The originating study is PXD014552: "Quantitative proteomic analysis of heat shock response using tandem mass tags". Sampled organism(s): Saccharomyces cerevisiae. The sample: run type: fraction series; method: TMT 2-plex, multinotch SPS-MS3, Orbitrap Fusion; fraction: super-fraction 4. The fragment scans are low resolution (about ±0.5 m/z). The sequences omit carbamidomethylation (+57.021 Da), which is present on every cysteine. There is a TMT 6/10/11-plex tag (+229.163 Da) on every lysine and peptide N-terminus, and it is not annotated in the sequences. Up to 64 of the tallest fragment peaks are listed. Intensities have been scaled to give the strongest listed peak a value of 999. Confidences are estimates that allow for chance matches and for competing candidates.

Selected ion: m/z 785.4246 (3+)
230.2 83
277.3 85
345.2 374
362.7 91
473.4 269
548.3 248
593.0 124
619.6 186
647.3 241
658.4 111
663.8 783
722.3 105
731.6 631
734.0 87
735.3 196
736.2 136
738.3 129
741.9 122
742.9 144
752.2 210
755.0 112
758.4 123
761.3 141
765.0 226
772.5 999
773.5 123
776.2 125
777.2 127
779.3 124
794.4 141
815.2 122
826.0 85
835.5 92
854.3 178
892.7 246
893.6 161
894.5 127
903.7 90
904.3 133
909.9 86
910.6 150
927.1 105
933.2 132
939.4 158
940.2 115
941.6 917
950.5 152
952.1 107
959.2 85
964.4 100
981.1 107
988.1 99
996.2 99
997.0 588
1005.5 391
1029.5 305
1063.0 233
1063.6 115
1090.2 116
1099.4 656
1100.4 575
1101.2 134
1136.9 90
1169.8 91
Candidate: DQPGLCERFEVFVATK
Reliability: very high
Elemental formula: C100[13C]8H170N24[15N]2O30S
Share of listed intensity explained: 35%
Cleavages seen: 8 of 15
Measured neutral mass: 2353.252 Da
Stretches of unproven order: P3-E7, F9-E10, A14-K16
Ion assignments:
m/z 345.2: b1
m/z 473.4: b2
m/z 548.3: y3
m/z 647.3: y4
m/z 663.8: y9++
m/z 731.6: b10++
m/z 794.4: y5
m/z 893.6: y6
m/z 904.3: b13++
m/z 941.6: y14++
m/z 981.1: b15-H2O++
m/z 1005.5: y15++
m/z 1029.5: b7
m/z 1169.8: y8